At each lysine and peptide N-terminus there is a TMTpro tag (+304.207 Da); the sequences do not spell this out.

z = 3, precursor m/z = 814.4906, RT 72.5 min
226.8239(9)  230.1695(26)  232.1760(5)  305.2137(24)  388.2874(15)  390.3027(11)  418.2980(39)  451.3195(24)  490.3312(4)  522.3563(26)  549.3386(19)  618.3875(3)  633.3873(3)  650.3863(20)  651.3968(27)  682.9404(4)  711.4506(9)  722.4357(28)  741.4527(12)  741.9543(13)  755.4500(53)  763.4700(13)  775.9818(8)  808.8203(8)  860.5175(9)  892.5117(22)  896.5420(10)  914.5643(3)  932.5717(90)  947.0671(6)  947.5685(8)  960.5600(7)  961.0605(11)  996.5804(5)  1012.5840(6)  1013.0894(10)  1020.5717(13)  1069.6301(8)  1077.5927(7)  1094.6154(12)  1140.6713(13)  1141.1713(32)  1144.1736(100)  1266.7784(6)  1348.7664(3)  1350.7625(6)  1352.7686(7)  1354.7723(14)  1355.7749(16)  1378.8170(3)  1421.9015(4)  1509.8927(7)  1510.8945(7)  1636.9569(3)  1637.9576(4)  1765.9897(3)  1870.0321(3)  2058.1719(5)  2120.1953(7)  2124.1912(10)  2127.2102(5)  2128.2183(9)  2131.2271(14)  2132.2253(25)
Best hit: LMTLEQGKPLAEAK, probability 0.99
Modified residues: only the fixed ones
Calculated mass: 2440.4545 Da
Error: -1.9 ppm
Intensity explained: 57%
Backbone bonds with an ion: 12 of 13
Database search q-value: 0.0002
Neutral mass: 2440.450 Da
What each peak is: 451.32 y1, 522.36 y2, 651.40 y3, 722.44 y4, 932.57 y6, 682.94 y7++, 1421.90 y8, 711.45 y8++, 896.54 y11++, 947.07 y12++, 1012.58 y13++, 418.30 b1, 549.34 b2, 650.39 b3, 763.47 b4, 892.51 b5, 1020.57 b6, 1077.59 b7, 1509.89 b8, 755.45 b8++, 860.52 b10++, 960.56 b12++, 633.39 y3-H2O, 914.56 y6-H2O, 390.30 a1, 808.82 prec-NH3+++, 490.33 internal GK, 618.39 internal QGK, 305.21 whole tag, 947.57 y12++ M+1, 961.06 b12++ M+1, 1013.09 y13++ M+1, 1510.89 b8 M+1

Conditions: Proteolysis: trypsin. Mass spectrometer: Orbitrap Fusion Lumos.